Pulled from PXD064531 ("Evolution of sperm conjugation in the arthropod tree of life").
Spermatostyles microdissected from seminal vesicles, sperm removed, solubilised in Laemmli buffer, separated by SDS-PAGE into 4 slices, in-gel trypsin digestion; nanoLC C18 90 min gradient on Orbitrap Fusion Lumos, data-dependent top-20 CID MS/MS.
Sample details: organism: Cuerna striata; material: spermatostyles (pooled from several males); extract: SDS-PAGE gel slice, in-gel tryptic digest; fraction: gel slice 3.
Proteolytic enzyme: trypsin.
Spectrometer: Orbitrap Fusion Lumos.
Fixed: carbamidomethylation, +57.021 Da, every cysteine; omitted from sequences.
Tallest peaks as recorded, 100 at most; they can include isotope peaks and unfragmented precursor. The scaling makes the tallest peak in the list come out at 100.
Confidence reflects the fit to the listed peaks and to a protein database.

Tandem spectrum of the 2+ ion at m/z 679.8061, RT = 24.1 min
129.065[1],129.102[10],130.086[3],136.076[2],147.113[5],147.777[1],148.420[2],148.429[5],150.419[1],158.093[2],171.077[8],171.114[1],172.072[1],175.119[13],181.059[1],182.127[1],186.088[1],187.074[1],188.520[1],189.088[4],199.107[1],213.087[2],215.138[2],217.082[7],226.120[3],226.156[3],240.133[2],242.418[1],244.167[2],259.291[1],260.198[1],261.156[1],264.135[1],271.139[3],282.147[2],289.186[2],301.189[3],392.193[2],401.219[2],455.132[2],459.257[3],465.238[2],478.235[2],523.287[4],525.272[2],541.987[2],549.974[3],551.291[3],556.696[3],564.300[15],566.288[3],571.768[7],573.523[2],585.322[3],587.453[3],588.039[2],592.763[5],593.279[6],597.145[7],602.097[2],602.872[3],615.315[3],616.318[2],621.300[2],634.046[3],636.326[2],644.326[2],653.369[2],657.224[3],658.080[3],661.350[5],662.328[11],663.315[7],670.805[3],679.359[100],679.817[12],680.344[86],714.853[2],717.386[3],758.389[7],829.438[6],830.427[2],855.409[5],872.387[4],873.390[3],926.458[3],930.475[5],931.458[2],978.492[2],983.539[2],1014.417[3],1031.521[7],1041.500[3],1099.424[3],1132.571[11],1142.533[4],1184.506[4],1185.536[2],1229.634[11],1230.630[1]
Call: TDTDASDKENLK with a sodium ion in place of a proton (+21.982 Da) (unlocalised) - highly likely
Interpreted peaks: 129.102 is y1-H2O, 130.086 is y1-NH3, 147.113 is y1, 189.088 is a2, 217.082 is b2, 260.198 is y2, 525.272 is y4, 571.768 is y10^2, 636.326 is y5-NH3, 653.369 is y5, 670.805 is precursor-H2O^2, 855.409 is y7, 926.458 is y8, 1041.500 is y9, 1099.424 is b10, 1142.533 is y10